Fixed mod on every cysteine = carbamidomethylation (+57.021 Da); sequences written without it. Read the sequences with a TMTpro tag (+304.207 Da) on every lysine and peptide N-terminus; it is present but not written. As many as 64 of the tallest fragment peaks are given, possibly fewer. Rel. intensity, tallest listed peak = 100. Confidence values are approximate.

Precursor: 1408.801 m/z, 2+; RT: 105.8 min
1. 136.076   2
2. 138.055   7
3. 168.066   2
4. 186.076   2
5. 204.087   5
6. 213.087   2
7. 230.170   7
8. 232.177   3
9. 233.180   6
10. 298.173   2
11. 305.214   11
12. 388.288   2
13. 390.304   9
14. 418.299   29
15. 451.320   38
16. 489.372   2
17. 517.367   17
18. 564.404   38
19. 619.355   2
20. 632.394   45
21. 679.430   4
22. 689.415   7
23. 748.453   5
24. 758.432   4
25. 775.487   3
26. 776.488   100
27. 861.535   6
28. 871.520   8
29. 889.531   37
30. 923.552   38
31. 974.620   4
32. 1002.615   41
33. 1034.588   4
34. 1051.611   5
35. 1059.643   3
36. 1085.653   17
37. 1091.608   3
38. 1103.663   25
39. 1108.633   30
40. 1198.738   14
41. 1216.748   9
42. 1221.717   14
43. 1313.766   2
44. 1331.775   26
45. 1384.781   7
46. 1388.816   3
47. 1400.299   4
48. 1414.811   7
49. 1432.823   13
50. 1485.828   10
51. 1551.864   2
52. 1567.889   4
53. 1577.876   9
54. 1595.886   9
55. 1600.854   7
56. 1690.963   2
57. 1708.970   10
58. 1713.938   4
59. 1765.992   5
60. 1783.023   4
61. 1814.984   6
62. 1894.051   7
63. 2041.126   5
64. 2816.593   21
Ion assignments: y1 +K 451.320 | y2 +I 564.404 | y3 +D 679.430 | y4 +P 776.488 | y5 +F 923.552 | y6 +Q 1051.611 | y7 +G 1108.633 | y8 +L 1221.717 | y9 +Y 1384.781 | y10 +T 1485.828 | y11 +D 1600.854 | y12 +L 1713.938 | y13 +T 1814.984 | b1 +L 418.299 | b2 +V 517.367 | b3 +D 632.394 | b4 +G 689.415 | b6 +SL 889.531 | b7 +L 1002.615 | b8 +T 1103.663 | b9 +L 1216.748 | b10 +D 1331.775 | b11 +T 1432.823 | b12 +Y 1595.886 | b13 +L 1708.970 | b14 +G 1765.992 | b15 +Q 1894.051 | b16 +F 2041.126 | y6-NH3 1034.588 | y7-NH3 1091.608 | b5-H2O 758.432 | b6-H2O 871.520 | b8-H2O 1085.653 | b9-H2O 1198.738 | b10-H2O 1313.766 | b11-H2O 1414.811 | b12-H2O 1577.876 | b13-H2O 1690.963 | a1 390.304 | a2 489.372 | a6 861.535 | a7 974.620 | a12 1567.889 | precursor-NH3++ 1400.299 | precursor 2816.593 | int. PD 213.087 | imm Y 136.076 | whole tag 305.214
Peptide candidates:
1) LVDGSLLTLDTYLGQFPDIK (prob. 99%)
Elemental formula: C118[13C]14H212N24[15N]4O38
Backbone bonds with an ion: 18 of 19
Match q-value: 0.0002
Protein: Amphiphysin (Amph, O08838)
Taxon: Rattus norvegicus
Measured neutral mass: 2815.587 Da

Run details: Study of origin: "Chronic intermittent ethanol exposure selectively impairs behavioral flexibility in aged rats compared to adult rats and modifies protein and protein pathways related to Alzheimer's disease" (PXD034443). Organism of origin: Rattus norvegicus. Recorded for this sample: material: hippocampus; time: aged (70 weeks old at start); tmt mix: ethanol gavage and water gavage rats; fraction: 12. Protease: trypsin. Spectra were acquired on Q Exactive HF.